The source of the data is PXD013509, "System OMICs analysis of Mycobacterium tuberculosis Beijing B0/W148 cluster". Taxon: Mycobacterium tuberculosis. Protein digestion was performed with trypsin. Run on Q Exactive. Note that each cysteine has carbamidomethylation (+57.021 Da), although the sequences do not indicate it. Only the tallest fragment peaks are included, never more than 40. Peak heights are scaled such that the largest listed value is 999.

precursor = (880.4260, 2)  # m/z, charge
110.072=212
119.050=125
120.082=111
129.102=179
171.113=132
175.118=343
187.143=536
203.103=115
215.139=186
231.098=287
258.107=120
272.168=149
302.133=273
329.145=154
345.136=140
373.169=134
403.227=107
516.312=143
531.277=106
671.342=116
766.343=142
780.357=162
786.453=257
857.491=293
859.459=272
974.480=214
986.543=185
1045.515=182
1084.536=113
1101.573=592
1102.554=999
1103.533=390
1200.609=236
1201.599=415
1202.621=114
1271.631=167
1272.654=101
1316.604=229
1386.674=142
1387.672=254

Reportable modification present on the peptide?
Modifications to report: none.

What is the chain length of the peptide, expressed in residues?
It has 19 residues.

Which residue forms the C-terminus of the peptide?
Arginine (R)

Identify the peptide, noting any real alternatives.
TEAAADVGADAEAAIAASR (confidence 0.99)

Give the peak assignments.
y1 (175.118) | a2 (203.103) | b2 (231.098) | internal-AAD (258.107) | b3 (302.133) | internal-AAAD (329.145) | b4 (373.169) | y9 (859.459) | y10 (974.480) | y11 (1045.515) | y12-H2O (1084.536) | y12 (1102.554) | y13 (1201.599) | y15 (1387.672)
Probable co-eluting peptide: TLGTDAVDEAGNVIVER (2+), giving b2 (215.139) | y3 (403.227) | y4 (516.312) | y11 (1200.609) | y13 (1386.674)